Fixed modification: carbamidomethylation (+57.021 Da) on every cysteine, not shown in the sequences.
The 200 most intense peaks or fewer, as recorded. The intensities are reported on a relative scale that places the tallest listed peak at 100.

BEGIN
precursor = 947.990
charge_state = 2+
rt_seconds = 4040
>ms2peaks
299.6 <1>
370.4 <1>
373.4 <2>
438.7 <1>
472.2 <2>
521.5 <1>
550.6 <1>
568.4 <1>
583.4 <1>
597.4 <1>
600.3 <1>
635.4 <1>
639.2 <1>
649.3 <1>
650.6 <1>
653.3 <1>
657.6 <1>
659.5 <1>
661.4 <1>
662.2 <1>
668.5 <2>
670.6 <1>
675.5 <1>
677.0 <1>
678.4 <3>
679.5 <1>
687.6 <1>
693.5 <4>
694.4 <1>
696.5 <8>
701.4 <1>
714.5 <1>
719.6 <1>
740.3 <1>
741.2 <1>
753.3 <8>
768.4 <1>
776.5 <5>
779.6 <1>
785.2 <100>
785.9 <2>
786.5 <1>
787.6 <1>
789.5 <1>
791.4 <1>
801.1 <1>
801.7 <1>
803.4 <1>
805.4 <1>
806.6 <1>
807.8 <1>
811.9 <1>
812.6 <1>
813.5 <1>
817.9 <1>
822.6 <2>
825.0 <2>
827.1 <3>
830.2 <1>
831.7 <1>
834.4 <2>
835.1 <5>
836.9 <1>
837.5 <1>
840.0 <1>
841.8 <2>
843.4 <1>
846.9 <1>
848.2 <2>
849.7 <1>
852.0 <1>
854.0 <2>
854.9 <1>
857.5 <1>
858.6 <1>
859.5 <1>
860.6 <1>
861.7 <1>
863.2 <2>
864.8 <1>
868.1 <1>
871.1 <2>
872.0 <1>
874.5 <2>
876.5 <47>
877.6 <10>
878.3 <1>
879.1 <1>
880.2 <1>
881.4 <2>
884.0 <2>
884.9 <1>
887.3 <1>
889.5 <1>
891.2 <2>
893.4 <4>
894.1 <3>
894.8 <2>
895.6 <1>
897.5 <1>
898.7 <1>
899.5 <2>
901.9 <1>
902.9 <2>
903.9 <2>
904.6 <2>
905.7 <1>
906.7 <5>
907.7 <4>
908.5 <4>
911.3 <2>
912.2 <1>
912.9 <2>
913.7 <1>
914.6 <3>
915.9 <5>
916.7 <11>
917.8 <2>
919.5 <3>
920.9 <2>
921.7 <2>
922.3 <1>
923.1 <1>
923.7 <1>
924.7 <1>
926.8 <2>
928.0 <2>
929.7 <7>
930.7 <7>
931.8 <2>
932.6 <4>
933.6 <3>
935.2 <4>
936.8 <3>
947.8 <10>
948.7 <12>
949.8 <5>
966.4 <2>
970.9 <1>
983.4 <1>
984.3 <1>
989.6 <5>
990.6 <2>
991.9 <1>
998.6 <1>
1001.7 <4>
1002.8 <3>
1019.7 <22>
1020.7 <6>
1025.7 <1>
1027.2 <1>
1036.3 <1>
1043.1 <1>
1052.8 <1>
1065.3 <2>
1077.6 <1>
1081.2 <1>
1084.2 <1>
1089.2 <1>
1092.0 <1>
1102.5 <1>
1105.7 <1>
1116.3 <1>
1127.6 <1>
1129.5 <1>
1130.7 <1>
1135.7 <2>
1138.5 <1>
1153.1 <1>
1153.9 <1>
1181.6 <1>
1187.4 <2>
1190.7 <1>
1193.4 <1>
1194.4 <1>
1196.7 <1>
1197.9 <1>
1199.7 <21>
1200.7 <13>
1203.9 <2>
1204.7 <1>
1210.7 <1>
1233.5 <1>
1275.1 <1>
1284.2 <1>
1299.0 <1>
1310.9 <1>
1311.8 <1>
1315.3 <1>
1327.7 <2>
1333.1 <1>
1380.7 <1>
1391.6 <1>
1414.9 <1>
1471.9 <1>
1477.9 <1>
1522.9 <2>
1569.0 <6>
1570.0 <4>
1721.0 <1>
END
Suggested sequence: LGGVPGSQPLLPSGM[+15.9949]DPTR
Assignment confidence: 99%
Modified residues: oxidation on M15
Elemental formula: C81H135N23O27S
Intensity explained: 49%
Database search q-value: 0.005
Specificity: one end was not made by the enzyme
Identified fragments: 668.5 a8, 678.4 b8-H2O, 696.5 b8, 776.5 b9-NH3, 785.2 y15++, 876.5 y8, 877.6 y8 isotope, 906.7 b10, 989.6 y9, 990.6 y9 isotope, 1001.7 b11-H2O, 1019.7 b11, 1020.7 b11 isotope, 1199.7 y11, 1200.7 y11 isotope, 1203.9 b13, 1204.7 b13 isotope, 1327.7 y12, 1569.0 y15, 1570.0 y15 isotope

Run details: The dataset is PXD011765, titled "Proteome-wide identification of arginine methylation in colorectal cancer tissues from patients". The biological material was derived from Homo sapiens. Recorded for this sample: material: colon tumour tissue, pooled from 10 patients; clinical group: colorectal cancer stage II and III. Proteins were subjected to digestion with trypsin. Fragmentation by CID; spectra measured on LTQ Orbitrap Velos. Fragment masses are of low resolution, good to about 0.5 m/z.